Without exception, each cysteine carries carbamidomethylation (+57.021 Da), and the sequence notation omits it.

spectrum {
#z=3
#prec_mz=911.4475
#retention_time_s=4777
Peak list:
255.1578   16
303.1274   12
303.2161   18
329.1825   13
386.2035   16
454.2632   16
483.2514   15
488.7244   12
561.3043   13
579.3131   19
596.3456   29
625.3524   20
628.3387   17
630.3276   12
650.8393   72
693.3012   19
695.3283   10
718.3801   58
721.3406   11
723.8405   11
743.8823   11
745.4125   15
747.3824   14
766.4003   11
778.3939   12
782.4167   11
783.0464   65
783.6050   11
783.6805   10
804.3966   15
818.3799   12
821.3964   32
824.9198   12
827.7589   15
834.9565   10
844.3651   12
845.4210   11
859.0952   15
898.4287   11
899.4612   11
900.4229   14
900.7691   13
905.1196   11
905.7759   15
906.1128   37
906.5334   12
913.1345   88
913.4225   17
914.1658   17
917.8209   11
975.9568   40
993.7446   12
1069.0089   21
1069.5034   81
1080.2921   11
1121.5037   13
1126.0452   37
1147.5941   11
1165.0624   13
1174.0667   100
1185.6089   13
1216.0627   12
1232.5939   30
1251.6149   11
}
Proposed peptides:
1. GTLNPLWNDNFTIDLVDDDRDKR | probable
Modified residues: none; Elemental formula: C118H182N34O41; Monoisotopic mass: 2731.3202 Da; Precursor error: +0.2 ppm; Explained intensity: 27%; Cleavages seen: 6 of 22; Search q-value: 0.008; Observed mass: 2731.321 Da; Residues whose order the peaks leave open: G1-N4, N8-D17, D18-D21, K22-R23
Ions assigned: {"1174.0667": "y19++", "975.9568": "y16++", "906.1128": "prec-NH3+++ isotope", "596.3456": "b6", "1069.0089": "y17++", "579.3131": "b6-NH3", "303.2161": "y2", "386.2035": "b4", "483.2514": "b5", "804.3966": "y6", "905.7759": "prec-NH3+++", "1165.0624": "y19-H2O++", "329.1825": "internal TLN", "782.4167": "b7"}

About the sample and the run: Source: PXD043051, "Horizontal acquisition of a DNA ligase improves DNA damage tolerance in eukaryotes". In terms of species, the sample is from Adineta vaga. Sample details: material: whole animal soluble protein extract. Digestion was done with trypsin. Note that the instrument was timsTOF Pro.